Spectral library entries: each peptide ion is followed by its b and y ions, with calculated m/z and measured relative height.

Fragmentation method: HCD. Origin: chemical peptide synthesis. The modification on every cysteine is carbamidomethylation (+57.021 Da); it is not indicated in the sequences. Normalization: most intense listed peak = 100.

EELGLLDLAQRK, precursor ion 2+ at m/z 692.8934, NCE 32
147.113   4% <y1>; 259.092   84% <b2>; 303.214   11% <y2>
365.714   3% <y6^2>; 372.177   11% <b3>; 422.256   13% <y7^2>
429.198   23% <b4>; 431.272   15% <y3>; 478.798   11% <y8^2>
502.310   35% <y4>; 507.309   36% <y9^2>; 542.282   15% <b5>
563.851   66% <y10^2>; 615.394   65% <y5>; 628.372   10% <y11^2>
655.366   3% <b6>; 730.421   89% <y6>; 770.393   4% <b7>
843.505   100% <y7>; 956.589   21% <y8>; 1013.610   69% <y9>
1126.694   25% <y10>; 1238.674   2% <b11>

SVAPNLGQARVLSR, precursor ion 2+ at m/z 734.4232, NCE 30
175.119   47% <y1>; 187.108   50% <b2>; 258.145   17% <b3>
262.151   8% <y2>; 375.235   6% <y3>; 443.764   5% <y8^2>
469.241   2% <b5>; 474.303   12% <y4>; 500.307   6% <y9^2>
582.325   6% <b6>; 605.854   100% <y11^2>; 641.373   52% <y12^2>
690.907   3% <y13^2>; 886.522   7% <y8>; 994.543   5% <b10>
1113.649   2% <y10>; 1206.695   5% <b12>; 1210.702   9% <y11>
1293.727   21% <b13>

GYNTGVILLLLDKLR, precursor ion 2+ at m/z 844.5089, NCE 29
175.119   24% <y1>; 221.092   12% <b2>; 335.135   8% <b3>
416.298   24% <y3>; 436.183   10% <b4>; 531.325   14% <y4>
548.876   7% <y9^2>; 592.273   8% <b6>; 626.921   10% <y11^2>
644.409   20% <y5>; 677.445   8% <y12^2>; 705.357   12% <b7>
734.466   15% <y13^2>; 757.493   49% <y6>; 818.441   8% <b8>
870.577   47% <y7>; 983.661   81% <y8>; 1096.745   100% <y9>
1195.814   14% <y10>; 1252.835   58% <y11>; 1353.883   17% <y12>

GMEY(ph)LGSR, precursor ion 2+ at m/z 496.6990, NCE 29
175.119   15% <y1>; 189.069   23% <b2>; 262.151   8% <y2>
318.112   7% <b3>; 319.172   40% <y3>; 402.668   7% <y6^2>
432.257   42% <y4>; 561.141   9% <b4>; 675.286   60% <y5>
804.329   100% <y6>

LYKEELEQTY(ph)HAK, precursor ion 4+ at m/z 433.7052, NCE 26
147.113   5% <y1>; 218.150   4% <y2>; 277.155   3% <b2>
332.171   1% <b5^2>; 350.147   4% <y5^2>; 355.209   4% <y3>
414.176   4% <y6^2>; 478.697   4% <y7^2>; 485.889   23% <y11^3>
529.236   1% <b12^3>; 535.239   12% <y8^2>; 540.243   100% <y12^3>
598.238   12% <y4>; 599.761   4% <y9^2>; 663.335   9% <b5>
699.286   19% <y5>; 728.329   10% <y11^2>; 827.345   2% <y6>
956.387   2% <y7>

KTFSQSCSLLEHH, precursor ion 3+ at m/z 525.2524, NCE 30
156.077   51% <y1>; 230.150   6% <b2>; 268.135   18% <y4^2>
293.136   31% <y2>; 296.658   6% <b5^2>; 324.677   12% <y5^2>
340.174   15% <b6^2>; 368.193   10% <y6^2>; 377.218   9% <b3>
420.189   3% <b7^2>; 422.178   44% <y3>; 448.208   11% <y7^2>
463.705   4% <b8^2>; 464.250   8% <b4>; 491.724   11% <y8^2>
520.247   5% <b9^2>; 535.262   100% <y4>; 555.753   3% <y9^2>
592.309   20% <b5>; 599.269   12% <y10^2>; 648.346   36% <y5>
672.804   10% <y11^2>; 679.341   20% <b6>; 709.840   2% <b12^2>
723.328   10% <y12^2>; 735.378   53% <y6>; 839.372   7% <b7>
895.409   11% <y7>; 926.404   20% <b8>; 982.441   10% <y8>
1039.488   9% <b9>; 1197.532   2% <y10>

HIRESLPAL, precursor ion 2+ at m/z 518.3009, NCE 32
132.102   8% <y1>; 203.139   4% <y2>; 251.150   5% <b2>
300.192   39% <y3>; 312.167   7% <b5^2>; 368.709   32% <b6^2>
407.251   2% <b3>; 413.276   1% <y4>; 417.235   48% <b7^2>
452.754   33% <b8^2>; 536.294   2% <b4>; 623.326   11% <b5>
736.410   100% <b6>; 785.452   11% <y7>; 898.536   9% <y8>
904.500   17% <b8>

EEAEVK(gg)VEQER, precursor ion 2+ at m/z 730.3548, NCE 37
175.119   25% <y1>; 259.092   29% <b2>; 304.162   10% <y2>
330.130   16% <b3>; 432.220   29% <y3>; 451.738   6% <y6^2>
459.172   10% <b4>; 501.272   5% <y7^2>; 558.241   2% <b5>
561.263   62% <y4>; 643.299   4% <b10^2>; 660.331   100% <y5>
902.469   97% <y6>; 1001.537   54% <y7>; 1130.580   25% <y8>
1201.617   24% <y9>; 1330.660   1% <y10>

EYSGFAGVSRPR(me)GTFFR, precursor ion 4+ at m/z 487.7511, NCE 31
175.119   2% <y1>; 431.911   6% <y11^3>; 447.751   2% <y7^2>
455.590   27% <y12^3>; 504.613   24% <y13^3>; 523.620   52% <y14^3>
552.630   100% <y15^3>; 569.317   2% <y9^2>; 606.985   5% <y16^3>
647.362   3% <y11^2>; 682.881   3% <y12^2>

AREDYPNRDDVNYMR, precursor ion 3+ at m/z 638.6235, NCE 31
175.119   23% <y1>; 228.146   4% <b2>; 469.223   2% <y3>
472.215   64% <b4>; 501.741   2% <b8^2>; 559.255   9% <b9^2>
583.266   10% <y4>; 616.768   41% <b10^2>; 635.278   20% <b5>
640.296   11% <y10^2>; 682.334   20% <y5>; 721.828   100% <y11^2>
723.324   19% <b12^2>; 779.341   9% <y12^2>; 797.361   7% <y6>
804.856   12% <b13^2>; 843.862   15% <y13^2>; 870.376   9% <b14^2>
912.388   4% <y7>